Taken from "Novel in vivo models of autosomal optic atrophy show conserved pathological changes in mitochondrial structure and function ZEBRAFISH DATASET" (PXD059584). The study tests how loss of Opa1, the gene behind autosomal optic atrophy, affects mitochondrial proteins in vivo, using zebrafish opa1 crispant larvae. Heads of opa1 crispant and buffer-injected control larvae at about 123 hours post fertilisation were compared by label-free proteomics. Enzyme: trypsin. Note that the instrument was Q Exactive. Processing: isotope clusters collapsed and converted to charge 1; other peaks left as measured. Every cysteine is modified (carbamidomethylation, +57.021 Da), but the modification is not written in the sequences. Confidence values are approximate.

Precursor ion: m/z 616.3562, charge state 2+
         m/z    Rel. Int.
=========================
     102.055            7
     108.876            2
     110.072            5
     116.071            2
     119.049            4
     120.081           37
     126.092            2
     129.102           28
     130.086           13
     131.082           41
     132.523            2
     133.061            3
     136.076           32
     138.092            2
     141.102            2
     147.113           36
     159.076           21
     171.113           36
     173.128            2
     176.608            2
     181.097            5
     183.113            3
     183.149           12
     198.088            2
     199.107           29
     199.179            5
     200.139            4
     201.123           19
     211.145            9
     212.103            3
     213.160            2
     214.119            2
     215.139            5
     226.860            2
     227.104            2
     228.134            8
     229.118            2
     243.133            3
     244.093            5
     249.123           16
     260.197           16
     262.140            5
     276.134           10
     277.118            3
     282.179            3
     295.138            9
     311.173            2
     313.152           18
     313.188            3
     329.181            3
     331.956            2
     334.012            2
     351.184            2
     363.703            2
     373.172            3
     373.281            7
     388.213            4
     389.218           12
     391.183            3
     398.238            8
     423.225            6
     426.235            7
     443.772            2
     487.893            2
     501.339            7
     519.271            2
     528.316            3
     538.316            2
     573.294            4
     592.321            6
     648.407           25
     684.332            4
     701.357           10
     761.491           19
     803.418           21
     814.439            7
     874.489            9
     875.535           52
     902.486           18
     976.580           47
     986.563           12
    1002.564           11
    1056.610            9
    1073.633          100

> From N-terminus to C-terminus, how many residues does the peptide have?
11 amino acid residues.

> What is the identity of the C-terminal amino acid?
That is lysine (K).

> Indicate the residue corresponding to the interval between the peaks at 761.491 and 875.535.
A residue mass of 114.043, that of asparagine (N), matches the observed gap of 114.044.

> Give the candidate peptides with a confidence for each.
SAPTNLFQIIK - 0.99

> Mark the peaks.
1073.633 [y9], 875.535 [y7], 976.580 [y8], 131.082 [a2], 120.081 [immonium F], 147.113 [y1], 171.113 [internal PT-CO], 199.107 [internal PT], 129.102 [y1-H2O], 648.407 [y5], 159.076 [b2], 761.491 [y6], 313.152 [internal PTN], 260.197 [y2], 130.086 [y1-NH3], 389.218 [internal LFQ], 701.357 [internal PTNLFQ], 276.134 [internal FQ], 1056.610 [y9-NH3], 295.138 [internal PTN-H2O], 228.134 [a3], 373.281 [y3], 426.235 [internal PTNL], 501.339 [y4], 181.097 [internal PT-H2O], 528.316 [y9-H2O²⁺], 329.181 [internal TNL], 311.173 [internal TNL-H2O]

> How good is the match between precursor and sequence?
The mass error is +0.5 ppm, as the calculated m/z is 616.3559.

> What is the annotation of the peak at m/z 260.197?
The annotation at m/z 260.197 is y2, which stands for the last 2 residues (IK), charge 1+.

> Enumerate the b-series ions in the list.
b2.

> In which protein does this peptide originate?
calpain-2 (capn2a, Q5BLH5), residues 219 to 229.